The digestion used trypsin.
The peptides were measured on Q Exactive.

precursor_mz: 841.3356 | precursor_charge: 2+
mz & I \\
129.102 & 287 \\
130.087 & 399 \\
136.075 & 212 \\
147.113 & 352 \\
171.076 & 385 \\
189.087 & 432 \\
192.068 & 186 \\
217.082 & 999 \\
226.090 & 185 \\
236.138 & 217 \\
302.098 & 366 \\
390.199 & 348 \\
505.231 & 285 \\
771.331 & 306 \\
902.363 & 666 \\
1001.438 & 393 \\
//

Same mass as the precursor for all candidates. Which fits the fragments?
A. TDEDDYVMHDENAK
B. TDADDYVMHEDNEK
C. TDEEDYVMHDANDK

B. b and y ions matched to peaks: 2 for A, 7 for B and 2 for C.

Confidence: 0.99
Peak assignments: {"b2": 217.08, "y7": 902.36, "a2": 189.09, "y1-NH3": 130.09, "y8": 1001.44, "internal-DAD": 302.10, "y1": 147.11, "y3": 390.20, "y6": 771.33, "y1-H2O": 129.10, "y4": 505.23, "immonium Y": 136.08}